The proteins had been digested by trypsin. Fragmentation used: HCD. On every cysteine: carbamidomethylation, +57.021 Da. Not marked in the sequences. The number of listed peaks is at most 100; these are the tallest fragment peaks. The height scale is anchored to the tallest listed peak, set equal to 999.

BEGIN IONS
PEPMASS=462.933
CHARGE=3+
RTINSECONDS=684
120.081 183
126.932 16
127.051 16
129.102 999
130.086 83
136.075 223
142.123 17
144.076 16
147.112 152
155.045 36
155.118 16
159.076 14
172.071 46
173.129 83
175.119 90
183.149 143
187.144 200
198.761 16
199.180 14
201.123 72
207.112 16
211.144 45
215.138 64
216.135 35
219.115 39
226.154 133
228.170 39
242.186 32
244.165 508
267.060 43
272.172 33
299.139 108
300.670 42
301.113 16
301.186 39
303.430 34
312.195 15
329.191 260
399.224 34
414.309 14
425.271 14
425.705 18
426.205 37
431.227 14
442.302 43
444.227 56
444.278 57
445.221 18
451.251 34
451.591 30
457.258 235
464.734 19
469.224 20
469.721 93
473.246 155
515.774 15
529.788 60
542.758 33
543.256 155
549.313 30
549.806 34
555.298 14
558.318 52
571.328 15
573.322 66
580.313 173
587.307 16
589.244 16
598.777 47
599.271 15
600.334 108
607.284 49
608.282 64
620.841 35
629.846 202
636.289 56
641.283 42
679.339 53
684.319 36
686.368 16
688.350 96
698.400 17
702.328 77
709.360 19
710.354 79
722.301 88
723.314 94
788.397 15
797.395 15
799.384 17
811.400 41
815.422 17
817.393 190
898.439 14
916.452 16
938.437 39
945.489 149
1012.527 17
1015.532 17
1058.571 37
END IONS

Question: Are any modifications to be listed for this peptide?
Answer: No, nothing to report.

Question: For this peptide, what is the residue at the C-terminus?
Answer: Lysine (K)

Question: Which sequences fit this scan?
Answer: KISIKEDESLPK (0.99)

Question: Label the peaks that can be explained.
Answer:
147.112  y1
244.165  y2
444.278  y4
573.322  y5
688.350  y6
817.393  y7
945.489  y8
473.246  y8(2+)
1058.571  y9
529.788  y9(2+)
629.846  y11(2+)
242.186  b2
442.302  b4
515.774  b9(2+)
620.841  b11(2+)
129.102  y1-18
130.086  y1-17
226.154  y2-18
799.384  y7-18
464.734  y8-17(2+)
312.195  b3-17
425.271  b4-17
399.224  b7-17(2+)
1012.527  b9-18
414.309  a4
457.258  parent-17(3+)

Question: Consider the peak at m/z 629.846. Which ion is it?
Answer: Peak at m/z 629.846, assigned y11(2+): the last 11 residues (ISIKEDESLPK), charge 2+.

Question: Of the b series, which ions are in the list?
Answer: b2, b4, b9 and b11.

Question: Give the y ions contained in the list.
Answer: y1, y2, y4, y5, y6, y7, y8, y9 and y11.

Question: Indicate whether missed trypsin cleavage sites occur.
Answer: Missed sites: 2, after K1 and K5.